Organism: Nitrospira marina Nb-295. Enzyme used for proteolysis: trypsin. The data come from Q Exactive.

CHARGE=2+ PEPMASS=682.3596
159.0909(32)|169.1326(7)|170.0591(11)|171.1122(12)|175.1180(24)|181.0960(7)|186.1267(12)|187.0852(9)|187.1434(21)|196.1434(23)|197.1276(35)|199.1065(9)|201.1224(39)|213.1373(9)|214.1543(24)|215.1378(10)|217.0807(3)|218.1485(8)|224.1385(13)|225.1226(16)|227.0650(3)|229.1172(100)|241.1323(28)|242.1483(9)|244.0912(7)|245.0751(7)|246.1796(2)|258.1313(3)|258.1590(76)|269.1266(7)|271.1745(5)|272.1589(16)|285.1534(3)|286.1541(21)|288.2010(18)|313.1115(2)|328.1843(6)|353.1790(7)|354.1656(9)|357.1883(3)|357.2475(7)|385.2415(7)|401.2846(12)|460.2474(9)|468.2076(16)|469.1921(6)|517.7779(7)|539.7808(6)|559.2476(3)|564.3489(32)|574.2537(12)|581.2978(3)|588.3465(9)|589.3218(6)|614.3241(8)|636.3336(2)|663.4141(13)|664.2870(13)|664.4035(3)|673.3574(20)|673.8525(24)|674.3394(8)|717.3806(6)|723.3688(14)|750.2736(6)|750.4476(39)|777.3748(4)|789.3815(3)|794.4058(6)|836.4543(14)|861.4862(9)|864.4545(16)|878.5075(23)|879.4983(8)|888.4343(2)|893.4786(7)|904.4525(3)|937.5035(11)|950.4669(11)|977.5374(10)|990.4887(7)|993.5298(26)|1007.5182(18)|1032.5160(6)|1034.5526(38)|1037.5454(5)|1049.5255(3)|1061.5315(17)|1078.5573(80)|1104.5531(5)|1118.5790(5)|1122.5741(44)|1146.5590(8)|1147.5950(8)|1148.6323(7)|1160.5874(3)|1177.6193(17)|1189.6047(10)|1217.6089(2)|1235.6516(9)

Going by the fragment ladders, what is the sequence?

A precursor at m/z 682.3596 with charge 2+ means a neutral mass of 1362.705 Da.

The y series is read from the C-terminus and starts from water plus a proton (19.018):
y1 175.1180: +156.1002 = R
y2 288.2010: +113.0830 = L/I
y3 401.2846: +113.0836 = L/I
y4 564.3489: +163.0643 = Y
y5 663.4141: +99.0652 = V
y6 750.4476: +87.0335 = S
y7 878.5075: +128.0599 = Q
y8 993.5298: +115.0223 = D
y9 1122.5741: +129.0443 = E
y10 1235.6516: +113.0775 = L/I
Delta mass, final y ion to intact peptide (MH+): 128.06 = Q

Start at 1.007 (a proton) and follow the b series from the N-terminus:
b2 242.1483: +241.1410 = possibly L/I + Q (order not shown)
b 1189.6047: +947.4564 = a gap, not read here
Mass difference, last b ion to MH+ minus H2O: 156.10 = R

Record: peptide QLEDQSVYILR, matched; mass 1362.714 Da, calculated. Note that the steps do not separate L from I.

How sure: confident
Ion assignments: 175.1180 y1, 214.1543 a2, 224.1385 b2-18, 225.1226 b2-17, 242.1483 b2, 271.1745 y2-17, 288.2010 y2, 353.1790 b3-18, 354.1656 b3-17, 401.2846 y3, 468.2076 b4-18, 469.1921 b4-17, 564.3489 y4, 663.4141 y5, 673.3574 p-18^2, 673.8525 p-17^2, 750.4476 y6, 861.4862 y7-17, 878.5075 y7, 993.5298 y8, 1104.5531 y9-18, 1122.5741 y9, 1189.6047 b10, 1235.6516 y10